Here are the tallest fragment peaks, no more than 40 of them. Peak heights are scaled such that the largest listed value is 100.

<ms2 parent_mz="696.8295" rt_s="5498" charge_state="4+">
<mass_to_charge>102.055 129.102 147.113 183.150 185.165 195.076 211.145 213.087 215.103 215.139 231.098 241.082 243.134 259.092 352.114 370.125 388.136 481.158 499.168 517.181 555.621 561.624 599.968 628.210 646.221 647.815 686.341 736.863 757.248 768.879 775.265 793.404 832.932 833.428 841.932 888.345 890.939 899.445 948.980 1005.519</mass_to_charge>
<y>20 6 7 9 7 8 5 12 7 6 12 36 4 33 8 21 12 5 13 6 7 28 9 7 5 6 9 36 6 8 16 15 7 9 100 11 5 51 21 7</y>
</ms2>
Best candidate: EEEEEELVDPLTTVREHCEQLEK
Confidence in the match: firm
Mods: none; Molecular formula: C116H186N30O47S; Theoretical neutral mass: 2783.2807 Da; Precursor error: +2.9 ppm; Backbone bonds with an ion: 12 of 22; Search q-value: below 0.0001; Measured neutral mass: 2783.289 Da; Order not shown by the fragments: T13-E22
Peak assignments: 102.06 -> a1+, 129.10 -> y1-H2O+, 147.11 -> y1+, 183.15 -> int(PL-CO), 211.15 -> int(PL), 213.09 -> int(DP), 215.10 -> int(VD), 215.14 -> int(LT), 231.10 -> a2+, 241.08 -> b2-H2O+, 243.13 -> int(EL), 259.09 -> b2+, 370.13 -> b3-H2O+, 388.14 -> b3+, 499.17 -> b4-H2O+, 517.18 -> b4+, 561.62 -> y14+++, 599.97 -> y15+++, 628.21 -> b5-H2O+, 646.22 -> b5+, 686.34 -> y11++, 736.86 -> y12++, 757.25 -> b6-H2O+, 775.27 -> b6+, 793.40 -> y13++, 832.93 -> y14-H2O++, 833.43 -> y14-H2O++ isotope, 841.93 -> y14++, 888.35 -> b7+, 890.94 -> y15-NH3++, 899.45 -> y15++, 948.98 -> y16++, 1005.52 -> y17++

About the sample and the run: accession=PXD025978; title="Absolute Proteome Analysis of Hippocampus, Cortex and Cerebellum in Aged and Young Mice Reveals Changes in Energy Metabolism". Biological source: Mus musculus. Sample conditions: strain: C57BL/10J; extract: SDS lysate, MED FASP LysC and trypsin digest. Digested with trypsin. Instrument: Q Exactive HF; fragmentation: HCD.